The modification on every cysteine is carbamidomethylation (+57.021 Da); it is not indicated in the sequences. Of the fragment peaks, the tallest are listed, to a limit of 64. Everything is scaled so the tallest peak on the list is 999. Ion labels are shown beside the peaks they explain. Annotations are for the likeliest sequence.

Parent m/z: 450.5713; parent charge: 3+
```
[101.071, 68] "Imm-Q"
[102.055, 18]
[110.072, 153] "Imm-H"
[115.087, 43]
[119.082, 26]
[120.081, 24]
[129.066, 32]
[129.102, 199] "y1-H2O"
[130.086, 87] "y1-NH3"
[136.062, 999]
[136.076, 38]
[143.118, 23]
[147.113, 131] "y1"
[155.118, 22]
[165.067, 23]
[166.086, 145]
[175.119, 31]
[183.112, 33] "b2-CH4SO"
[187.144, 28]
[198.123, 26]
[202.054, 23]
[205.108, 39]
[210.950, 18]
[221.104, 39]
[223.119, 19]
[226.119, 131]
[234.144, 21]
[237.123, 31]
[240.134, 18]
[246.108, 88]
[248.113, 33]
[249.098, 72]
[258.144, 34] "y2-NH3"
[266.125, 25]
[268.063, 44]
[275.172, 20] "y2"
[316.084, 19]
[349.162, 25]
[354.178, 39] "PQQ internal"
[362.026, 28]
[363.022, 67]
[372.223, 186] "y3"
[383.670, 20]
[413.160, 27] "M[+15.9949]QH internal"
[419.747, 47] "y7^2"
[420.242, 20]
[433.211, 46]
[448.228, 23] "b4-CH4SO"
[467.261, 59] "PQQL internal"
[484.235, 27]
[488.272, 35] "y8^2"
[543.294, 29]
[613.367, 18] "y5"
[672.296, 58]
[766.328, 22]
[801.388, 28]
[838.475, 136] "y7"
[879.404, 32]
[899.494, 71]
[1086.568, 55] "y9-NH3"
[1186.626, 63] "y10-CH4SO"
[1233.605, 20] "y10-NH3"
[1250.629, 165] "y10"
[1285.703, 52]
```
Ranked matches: {"VM[+15.9949]QHPQQLPQK": "firm"}
Calculated monoisotopic mass: 1348.6922 Da; Precursor error: -0.1 ppm; Explained intensity: 38%; Cleavages seen: 7 of 10; Protein: Splicing factor 3A subunit 1 isoform X1 (sf3a1, A0AC58G8E2); Organism: Danio rerio

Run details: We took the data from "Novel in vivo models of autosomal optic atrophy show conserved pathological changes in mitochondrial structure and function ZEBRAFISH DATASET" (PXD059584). The analysed material came from Danio rerio. Conditions of this sample: material: larval heads. Protease used: trypsin. Data were collected on Q Exactive. Charge deconvolution was applied to those fragments whose charge was readable.